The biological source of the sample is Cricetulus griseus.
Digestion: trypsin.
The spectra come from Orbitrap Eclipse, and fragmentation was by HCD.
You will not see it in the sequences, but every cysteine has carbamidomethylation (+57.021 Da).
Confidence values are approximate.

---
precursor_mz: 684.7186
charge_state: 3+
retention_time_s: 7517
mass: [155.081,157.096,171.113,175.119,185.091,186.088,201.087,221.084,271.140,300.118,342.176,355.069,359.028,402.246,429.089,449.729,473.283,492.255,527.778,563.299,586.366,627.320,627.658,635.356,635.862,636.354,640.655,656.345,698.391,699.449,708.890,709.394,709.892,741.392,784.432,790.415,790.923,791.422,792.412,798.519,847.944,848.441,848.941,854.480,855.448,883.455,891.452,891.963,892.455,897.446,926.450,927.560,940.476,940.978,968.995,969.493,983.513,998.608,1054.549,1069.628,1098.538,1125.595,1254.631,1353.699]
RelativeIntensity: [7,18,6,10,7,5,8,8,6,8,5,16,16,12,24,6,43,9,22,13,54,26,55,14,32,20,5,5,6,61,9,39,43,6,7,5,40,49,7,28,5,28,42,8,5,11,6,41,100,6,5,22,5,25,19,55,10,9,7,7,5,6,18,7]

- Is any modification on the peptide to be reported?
  No, nothing to report.

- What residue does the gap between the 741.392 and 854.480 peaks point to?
  The separation is 113.088, consistent with leucine or isoleucine (L/I) at residue mass 113.084.

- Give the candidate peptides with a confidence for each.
  * GVNADKVGIEAAEVLLANLR - confident, 99%

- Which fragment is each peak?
  157.096 (b2); 175.119 (y1); 271.140 (b3); 342.176 (b4); 402.246 (y3); 473.283 (y4); 492.255 (b10(2+)); 527.778 (b11(2+)); 563.299 (b12(2+)); 586.366 (y5); 699.449 (y6); 741.392 (b8); 798.519 (y7); 854.480 (b9); 927.560 (y8); 983.513 (b10); 998.608 (y9); 1054.549 (b11); 1069.628 (y10); 1125.595 (b12); 1254.631 (b13); 1353.699 (b14)

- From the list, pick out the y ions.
  y1, y3, y4, y5, y6, y7, y8, y9 and y10.

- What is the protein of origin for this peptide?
  RNA 3'-terminal phosphate cyclase (LOC100760159, A0A9J7F9S2), residues 267 to 286; it is shared, with other genes numbering 2.